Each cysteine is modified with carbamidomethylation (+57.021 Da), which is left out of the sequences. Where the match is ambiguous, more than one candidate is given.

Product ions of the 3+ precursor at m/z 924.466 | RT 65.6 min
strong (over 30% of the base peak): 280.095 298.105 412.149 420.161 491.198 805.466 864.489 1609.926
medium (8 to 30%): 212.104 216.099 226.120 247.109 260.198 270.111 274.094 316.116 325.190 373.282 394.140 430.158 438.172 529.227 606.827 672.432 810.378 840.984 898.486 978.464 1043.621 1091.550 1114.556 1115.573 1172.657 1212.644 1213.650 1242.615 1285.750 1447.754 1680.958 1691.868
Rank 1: (+27.99)-DATNVGDEGGFAPNILENKEGLELLK (0.40)
Peak annotations: 212.10 [int PN]; 216.10 [int TN]; 260.20 [y2]; 298.11 [b3-H2O]; 316.12 [b3]; 325.19 [int PNI]; 373.28 [y3]; 412.15 [b4-H2O]; 430.16 [b4]; 529.23 [b5]; 672.43 [y6]; 805.47 [y14++]; 840.98 [y15++]; 1043.62 [y9]; 1172.66 [y10]; 1285.75 [y11]; 1609.93 [y14]; 1680.96 [y15]

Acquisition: Organism of origin: Homo sapiens. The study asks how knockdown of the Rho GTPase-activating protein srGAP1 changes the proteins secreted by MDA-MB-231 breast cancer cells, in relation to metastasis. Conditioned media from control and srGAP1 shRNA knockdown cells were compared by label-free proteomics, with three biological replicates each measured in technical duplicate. Experimental condition: strain: MDA-MB-231; material: conditioned medium (secretome); health: breast cancer; time: 48 h conditioning. Digestion protease: trypsin. Measurements were performed with Q Exactive HF as the instrument.